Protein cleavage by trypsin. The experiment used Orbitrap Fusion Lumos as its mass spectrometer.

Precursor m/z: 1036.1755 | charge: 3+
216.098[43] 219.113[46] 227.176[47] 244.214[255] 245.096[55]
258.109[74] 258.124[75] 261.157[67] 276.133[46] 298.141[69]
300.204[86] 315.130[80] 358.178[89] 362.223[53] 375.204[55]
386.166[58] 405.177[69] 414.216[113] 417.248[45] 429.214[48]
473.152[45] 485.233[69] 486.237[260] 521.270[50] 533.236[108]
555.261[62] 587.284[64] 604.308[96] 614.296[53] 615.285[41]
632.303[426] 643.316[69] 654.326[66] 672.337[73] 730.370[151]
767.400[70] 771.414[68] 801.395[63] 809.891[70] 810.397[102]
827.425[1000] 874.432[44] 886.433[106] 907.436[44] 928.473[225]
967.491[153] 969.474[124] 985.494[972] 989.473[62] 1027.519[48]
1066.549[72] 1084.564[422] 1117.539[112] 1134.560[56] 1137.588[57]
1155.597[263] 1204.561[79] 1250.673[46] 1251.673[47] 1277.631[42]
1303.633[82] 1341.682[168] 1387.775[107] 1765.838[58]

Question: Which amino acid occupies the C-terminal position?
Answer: R, arginine.

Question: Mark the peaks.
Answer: 216.098 -> internal QS, 219.113 -> b_2+, 245.096 -> internal PM(ox), 258.109 -> internal EQ, 258.124 -> b_3-H2O+, 276.133 -> b_3+, 315.130 -> internal GEQ, 358.178 -> internal PM(ox)L, 386.166 -> internal AGEQ, 405.177 -> b_4+, 414.216 -> y_7++, 417.248 -> y_3+, 486.237 -> internal PM(ox)LQ, 533.236 -> b_5+, 604.308 -> a_6+, 614.296 -> b_6-H2O+, 615.285 -> b_6-NH3+, 632.303 -> b_6+, 672.337 -> internal PM(ox)LQSV, 730.370 -> y_6+, 810.397 -> y_7-NH3+, 827.425 -> y_7+, 928.473 -> y_8+, 967.491 -> y_9-H2O+, 985.494 -> y_9+, 989.473 -> b_9+, 1066.549 -> y_10-H2O+, 1084.564 -> y_10+, 1117.539 -> b_10+, 1137.588 -> y_11-H2O+, 1155.597 -> y_11+, 1204.561 -> b_11+, 1303.633 -> b_12+, 1341.682 -> y_12+, 1765.838 -> b_16+

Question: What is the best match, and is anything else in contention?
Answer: FAGEQVPM(ox)LQSVVDTFWAVGTPPSEIER
Conf.: 99%